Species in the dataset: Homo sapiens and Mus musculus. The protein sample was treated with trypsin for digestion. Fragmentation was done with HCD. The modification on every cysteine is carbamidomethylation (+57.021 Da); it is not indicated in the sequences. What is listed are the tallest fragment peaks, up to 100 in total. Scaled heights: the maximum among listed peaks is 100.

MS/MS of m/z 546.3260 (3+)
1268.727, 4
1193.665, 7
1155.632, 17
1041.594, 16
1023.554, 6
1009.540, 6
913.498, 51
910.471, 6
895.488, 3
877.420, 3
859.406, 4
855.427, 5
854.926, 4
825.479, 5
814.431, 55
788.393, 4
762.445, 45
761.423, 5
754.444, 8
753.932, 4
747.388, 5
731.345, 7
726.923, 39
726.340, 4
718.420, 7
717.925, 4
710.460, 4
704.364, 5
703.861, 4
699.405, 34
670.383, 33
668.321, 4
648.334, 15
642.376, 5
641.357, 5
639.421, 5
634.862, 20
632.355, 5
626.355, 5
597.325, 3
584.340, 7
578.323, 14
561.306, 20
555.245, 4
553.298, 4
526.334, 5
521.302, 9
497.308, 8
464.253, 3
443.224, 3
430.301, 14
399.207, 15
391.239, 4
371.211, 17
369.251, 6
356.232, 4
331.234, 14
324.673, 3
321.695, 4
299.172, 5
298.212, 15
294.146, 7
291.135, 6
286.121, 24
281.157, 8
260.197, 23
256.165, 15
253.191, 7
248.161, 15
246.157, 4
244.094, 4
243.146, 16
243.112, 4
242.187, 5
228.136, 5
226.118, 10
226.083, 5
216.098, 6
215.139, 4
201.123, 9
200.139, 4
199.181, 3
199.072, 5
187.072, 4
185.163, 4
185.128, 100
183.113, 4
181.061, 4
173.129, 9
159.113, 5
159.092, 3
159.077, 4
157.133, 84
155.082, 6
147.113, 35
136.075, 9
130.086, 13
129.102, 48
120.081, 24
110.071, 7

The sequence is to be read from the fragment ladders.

Since the precursor at m/z 546.3260 has charge 3+, its neutral mass is 1635.956 Da.

y-ion series, C-terminus onward, starting at 19.018 (water plus a proton):
y1 147.113: +128.095 = K
y2 260.197: +113.084 = L/I
y3 331.234: +71.037 = A
y4 430.301: +99.067 = V
y6 642.376: +212.075 = tentatively D + P, order unknown
y7 699.405: +57.029 = G
y8 814.431: +115.026 = D
y9 913.498: +99.067 = V
y10 1041.594: +128.096 = K
y11 1155.632: +114.038 = N
y12 1268.727: +113.095 = L/I
Gap between the last y ion and the whole peptide (MH+): 368.24 = a gap (residues unknown)

b-ion ladder, read starting at the N-terminus, from a single proton (1.007):
b2 185.128: +184.121 = tentatively A + L/I, order unknown
b3 298.212: +113.084 = L/I
b4 369.251: +71.039 = A

Reading, N- to C-terminus: [gap 184.121]LALNKVDG[gap 212.075]VALK (unresolved stretches are given as masses). L stands for leucine or isoleucine, which have the same mass.

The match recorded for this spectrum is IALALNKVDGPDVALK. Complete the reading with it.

- IA: calculated 184.121, observed 184.121
- PD: calculated 212.080, observed 212.075
Calculated mass 1635.956 Da; observed 1635.956 Da.

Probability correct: 0.99
Fragment assignments: 147.113 y1+, 260.197 y2+, 331.234 y3+, 430.301 y4+, 642.376 y6+, 321.695 y6++, 699.405 y7+, 814.431 y8+, 913.498 y9+, 1041.594 y10+, 521.302 y10++, 1155.632 y11+, 578.323 y11++, 1268.727 y12+, 634.862 y12++, 670.383 y13++, 726.923 y14++, 762.445 y15++, 185.128 b2+, 298.212 b3+, 369.251 b4+, 129.102 y1-H2O+, 130.086 y1-NH3+, 242.187 y2-H2O+, 399.207 y8-NH3++, 895.488 y9-H2O+, 626.355 y12-NH3++, 717.925 y14-H2O++, 753.932 y15-NH3++, 157.133 a2+, 155.082 internal GP, 200.139 internal LN-CO, 228.136 internal LN, 243.146 internal NK, 256.165 internal ALA, 299.172 internal ALN, 356.232 internal LNK